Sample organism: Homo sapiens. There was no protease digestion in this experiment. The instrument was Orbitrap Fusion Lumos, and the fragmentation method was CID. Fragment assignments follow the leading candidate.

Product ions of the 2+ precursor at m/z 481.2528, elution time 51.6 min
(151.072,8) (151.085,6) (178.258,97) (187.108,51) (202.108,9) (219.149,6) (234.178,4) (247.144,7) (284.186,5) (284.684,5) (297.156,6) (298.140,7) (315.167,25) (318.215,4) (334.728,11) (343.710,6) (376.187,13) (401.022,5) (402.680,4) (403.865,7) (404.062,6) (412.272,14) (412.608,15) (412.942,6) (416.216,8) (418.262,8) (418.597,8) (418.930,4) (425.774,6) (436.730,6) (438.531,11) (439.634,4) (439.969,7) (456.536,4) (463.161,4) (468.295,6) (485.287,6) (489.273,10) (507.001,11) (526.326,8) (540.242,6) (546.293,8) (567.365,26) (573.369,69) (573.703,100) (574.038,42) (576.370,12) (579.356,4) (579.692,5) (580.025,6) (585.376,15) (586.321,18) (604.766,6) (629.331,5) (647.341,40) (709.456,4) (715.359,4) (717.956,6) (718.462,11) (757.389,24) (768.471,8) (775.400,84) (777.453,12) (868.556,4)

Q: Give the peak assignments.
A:
mz,ion
187.108,y2
219.149,a2
247.144,b2
297.156,y3-H2O
298.140,y3-NH3
315.167,y3
376.187,b3
416.216,y4
489.273,b4
546.293,b5
586.321,y6
629.331,b6-H2O
647.341,b6
715.359,y7
757.389,b7-H2O
775.400,b7

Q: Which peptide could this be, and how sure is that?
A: FVELGTQPA (confidence 0.99)

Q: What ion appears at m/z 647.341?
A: Peak at m/z 647.341, assigned b6: the first 6 residues (FVELGT), charge 1+.

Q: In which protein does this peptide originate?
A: Apolipoprotein A-II (APOA2, P02652), residues 90 to 98.

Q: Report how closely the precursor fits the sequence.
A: Against the calculated m/z of 481.2531, the error is -0.6 ppm.